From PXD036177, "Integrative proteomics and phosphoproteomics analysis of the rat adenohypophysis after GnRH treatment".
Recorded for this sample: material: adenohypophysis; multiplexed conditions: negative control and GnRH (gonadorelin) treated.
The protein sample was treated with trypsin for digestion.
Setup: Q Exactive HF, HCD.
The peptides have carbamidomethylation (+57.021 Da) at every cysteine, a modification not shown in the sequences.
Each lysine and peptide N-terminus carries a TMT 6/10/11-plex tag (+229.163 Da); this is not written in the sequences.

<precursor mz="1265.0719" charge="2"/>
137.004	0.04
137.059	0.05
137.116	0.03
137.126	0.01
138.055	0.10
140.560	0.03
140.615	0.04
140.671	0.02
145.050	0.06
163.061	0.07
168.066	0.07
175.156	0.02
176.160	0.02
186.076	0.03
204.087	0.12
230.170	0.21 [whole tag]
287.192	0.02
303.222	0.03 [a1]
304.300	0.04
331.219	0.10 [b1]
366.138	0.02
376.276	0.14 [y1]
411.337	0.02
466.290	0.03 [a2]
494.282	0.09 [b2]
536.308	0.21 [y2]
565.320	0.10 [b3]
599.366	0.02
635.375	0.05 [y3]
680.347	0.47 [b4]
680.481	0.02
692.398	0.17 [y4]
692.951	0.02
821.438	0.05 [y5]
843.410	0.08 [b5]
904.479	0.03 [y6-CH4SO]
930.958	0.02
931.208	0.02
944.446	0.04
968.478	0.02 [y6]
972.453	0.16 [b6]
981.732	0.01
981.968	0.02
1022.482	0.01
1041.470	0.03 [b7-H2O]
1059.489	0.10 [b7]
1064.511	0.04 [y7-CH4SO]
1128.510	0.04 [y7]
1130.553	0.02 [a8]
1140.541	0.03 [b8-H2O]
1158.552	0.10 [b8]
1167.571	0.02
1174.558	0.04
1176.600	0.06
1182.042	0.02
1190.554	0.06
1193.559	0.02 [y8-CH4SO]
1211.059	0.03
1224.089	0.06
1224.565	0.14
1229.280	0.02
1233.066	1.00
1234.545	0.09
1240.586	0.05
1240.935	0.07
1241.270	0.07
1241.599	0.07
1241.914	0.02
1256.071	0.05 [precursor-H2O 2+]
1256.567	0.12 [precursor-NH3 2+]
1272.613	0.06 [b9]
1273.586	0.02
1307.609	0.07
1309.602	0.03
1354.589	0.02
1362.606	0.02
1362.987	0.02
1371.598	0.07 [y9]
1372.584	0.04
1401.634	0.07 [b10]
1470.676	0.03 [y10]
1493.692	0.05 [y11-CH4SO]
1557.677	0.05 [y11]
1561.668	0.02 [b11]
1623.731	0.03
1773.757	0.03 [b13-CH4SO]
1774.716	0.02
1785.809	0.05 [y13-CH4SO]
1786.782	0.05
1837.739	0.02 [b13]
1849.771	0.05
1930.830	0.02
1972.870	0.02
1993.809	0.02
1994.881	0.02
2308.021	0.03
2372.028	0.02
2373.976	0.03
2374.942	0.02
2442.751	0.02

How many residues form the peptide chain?
Residues: 17.

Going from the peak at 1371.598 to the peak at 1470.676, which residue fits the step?
gap=99.078; residue=valine (V); residue mass=99.068

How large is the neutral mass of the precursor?
The neutral mass is 2528.129 Da, from (m/z − 1.00728) × 2.

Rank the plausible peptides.
- TYADYESVNECM[Oxidation]EGVCK 99%